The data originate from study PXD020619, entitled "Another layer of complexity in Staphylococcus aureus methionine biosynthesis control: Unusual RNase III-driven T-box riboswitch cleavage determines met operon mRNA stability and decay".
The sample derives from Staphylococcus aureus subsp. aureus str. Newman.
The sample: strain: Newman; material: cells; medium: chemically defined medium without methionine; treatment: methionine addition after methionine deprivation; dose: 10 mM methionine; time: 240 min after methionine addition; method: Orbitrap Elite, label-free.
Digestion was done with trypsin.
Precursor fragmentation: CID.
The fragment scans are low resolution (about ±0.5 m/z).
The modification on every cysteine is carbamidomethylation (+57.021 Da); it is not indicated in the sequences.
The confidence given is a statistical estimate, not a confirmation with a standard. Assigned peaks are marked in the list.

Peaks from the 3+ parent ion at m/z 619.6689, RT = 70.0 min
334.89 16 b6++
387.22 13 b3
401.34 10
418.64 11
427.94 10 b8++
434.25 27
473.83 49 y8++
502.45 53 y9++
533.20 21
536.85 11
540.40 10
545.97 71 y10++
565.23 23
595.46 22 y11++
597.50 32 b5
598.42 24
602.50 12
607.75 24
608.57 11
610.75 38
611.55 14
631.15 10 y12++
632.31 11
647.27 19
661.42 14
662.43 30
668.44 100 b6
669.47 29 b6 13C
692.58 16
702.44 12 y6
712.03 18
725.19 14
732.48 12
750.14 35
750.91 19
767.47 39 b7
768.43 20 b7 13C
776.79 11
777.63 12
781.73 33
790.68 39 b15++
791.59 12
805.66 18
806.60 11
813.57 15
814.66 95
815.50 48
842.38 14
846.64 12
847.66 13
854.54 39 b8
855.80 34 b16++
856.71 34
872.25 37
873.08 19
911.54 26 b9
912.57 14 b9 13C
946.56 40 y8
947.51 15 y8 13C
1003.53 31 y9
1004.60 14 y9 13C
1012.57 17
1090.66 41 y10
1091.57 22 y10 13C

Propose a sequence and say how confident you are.
RVMPLAVSGPFHSSLMK
P(correct): 0.99